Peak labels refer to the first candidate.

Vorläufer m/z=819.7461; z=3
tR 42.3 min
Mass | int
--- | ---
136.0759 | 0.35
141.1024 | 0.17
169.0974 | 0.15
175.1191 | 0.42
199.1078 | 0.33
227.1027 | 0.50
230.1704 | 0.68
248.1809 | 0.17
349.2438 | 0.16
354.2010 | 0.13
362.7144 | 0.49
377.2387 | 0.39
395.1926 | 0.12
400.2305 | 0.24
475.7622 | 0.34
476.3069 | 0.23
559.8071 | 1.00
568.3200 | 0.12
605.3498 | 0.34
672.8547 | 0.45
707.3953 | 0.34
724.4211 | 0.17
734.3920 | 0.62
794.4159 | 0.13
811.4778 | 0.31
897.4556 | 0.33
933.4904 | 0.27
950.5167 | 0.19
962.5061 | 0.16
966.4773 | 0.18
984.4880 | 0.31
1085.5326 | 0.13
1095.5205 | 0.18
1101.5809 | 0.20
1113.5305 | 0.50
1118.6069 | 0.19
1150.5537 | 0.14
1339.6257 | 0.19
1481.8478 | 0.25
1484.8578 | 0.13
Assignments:
mz,ion
175.1191,y1 +R
400.2305,y3 +PQ
724.4211,y6 +PAR
362.7144,y6++
950.5167,y8 +PE
475.7622,y8++
1118.6069,y10 +PA
559.8071,y10++
672.8547,y12++ +PE
377.2387,b1 +(tmt)-F
476.3069,b2 +V
605.3498,b3 +E
734.3920,b4 +E
897.4556,b5 +Y
984.4880,b6 +S
1113.5305,b7 +E
1339.6257,b9 +PE
707.3953,y6-NH3
354.2010,y6-NH3++
933.4904,y8-NH3
1101.5809,y10-NH3
966.4773,b6-H2O
1095.5205,b7-H2O
349.2438,a1
1085.5326,a7
141.1024,internal-PA-CO
169.0974,internal-PA
199.1078,internal-EP-CO
227.1027,internal-EP
395.1926,internal-PEPA
136.0759,immonium Y
230.1704,intact tag
Leading candidate: (tmt)-FVEEYSEPEPAPEPARPQR
Conf.: very high
Runners-up: -
Modifications: a TMT 6/10/11-plex tag on the N-terminus; Formula: C107[13C]4H166N27[15N]O35; Monoisotopic mass: 2456.2175 Da; Share of listed intensity explained: 88%; Bonds covered: 12 of 18; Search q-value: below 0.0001; Measured neutral mass: 2456.216 Da

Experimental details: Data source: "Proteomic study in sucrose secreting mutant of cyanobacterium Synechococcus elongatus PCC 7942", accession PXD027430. Sample origin: Synechococcus elongatus PCC 7942 = FACHB-805. Protein digestion was performed with trypsin. The experiment used Q Exactive HF as its mass spectrometer.